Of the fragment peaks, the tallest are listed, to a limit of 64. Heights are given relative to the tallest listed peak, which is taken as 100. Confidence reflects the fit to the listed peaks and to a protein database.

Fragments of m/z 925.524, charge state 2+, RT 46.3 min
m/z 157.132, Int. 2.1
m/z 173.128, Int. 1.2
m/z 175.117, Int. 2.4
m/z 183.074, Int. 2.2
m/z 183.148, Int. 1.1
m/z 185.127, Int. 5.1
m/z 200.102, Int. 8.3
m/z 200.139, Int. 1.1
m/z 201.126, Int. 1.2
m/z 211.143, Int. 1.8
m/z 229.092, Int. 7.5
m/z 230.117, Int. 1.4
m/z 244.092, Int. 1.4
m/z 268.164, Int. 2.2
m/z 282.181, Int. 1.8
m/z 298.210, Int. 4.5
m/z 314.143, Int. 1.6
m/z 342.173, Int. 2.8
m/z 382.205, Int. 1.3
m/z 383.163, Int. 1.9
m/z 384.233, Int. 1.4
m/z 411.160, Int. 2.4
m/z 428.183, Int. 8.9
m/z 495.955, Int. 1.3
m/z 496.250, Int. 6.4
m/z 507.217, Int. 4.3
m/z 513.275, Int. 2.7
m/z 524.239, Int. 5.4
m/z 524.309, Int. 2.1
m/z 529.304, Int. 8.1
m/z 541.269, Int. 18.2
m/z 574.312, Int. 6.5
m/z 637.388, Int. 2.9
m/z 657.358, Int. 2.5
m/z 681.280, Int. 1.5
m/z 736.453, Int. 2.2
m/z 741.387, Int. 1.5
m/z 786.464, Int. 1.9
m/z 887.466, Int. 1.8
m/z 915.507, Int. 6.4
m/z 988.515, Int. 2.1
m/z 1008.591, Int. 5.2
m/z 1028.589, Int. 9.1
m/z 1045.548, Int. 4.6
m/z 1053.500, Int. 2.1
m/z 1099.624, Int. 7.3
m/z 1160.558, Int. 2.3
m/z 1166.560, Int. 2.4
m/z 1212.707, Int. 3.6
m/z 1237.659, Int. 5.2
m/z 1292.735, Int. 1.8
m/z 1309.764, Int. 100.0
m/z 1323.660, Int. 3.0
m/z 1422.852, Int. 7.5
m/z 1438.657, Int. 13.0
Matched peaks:
internal LA-CO	157.132
b2-NH3	183.074
internal LP-CO	183.148
internal LA	185.127
b2	200.102
internal LP	211.143
internal NN	229.092
internal NE	244.092
internal PLA	282.181
internal LAI	298.210
b3	314.143
internal NNL	342.173
b4-NH3	411.160
b4	428.183
a5	513.275
b5-NH3	524.239
b5	541.269
y5	574.312
internal PLAIEL	637.388
y7	786.464
y8	915.507
y9	1028.589
y10	1099.624
y11	1212.707
y12-NH3	1292.735
y12	1309.764
y13	1422.852
Interpretation: AQNNLPLAIELVNEALK - 99%
Chemical formula: C82H140N22O26
Calculated monoisotopic mass: 1849.0309 Da
Explained intensity: 72%
Cleavages seen: 10 of 16
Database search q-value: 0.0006
Neutral mass: 1849.033 Da

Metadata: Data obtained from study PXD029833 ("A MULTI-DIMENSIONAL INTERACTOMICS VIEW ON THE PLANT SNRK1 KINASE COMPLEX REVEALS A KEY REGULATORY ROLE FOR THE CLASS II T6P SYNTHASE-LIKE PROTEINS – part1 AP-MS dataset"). The material is from Arabidopsis thaliana. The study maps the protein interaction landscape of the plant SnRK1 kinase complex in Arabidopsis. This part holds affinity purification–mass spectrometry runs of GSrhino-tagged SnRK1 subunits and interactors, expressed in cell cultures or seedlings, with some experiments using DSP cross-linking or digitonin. Protein digestion was performed with trypsin.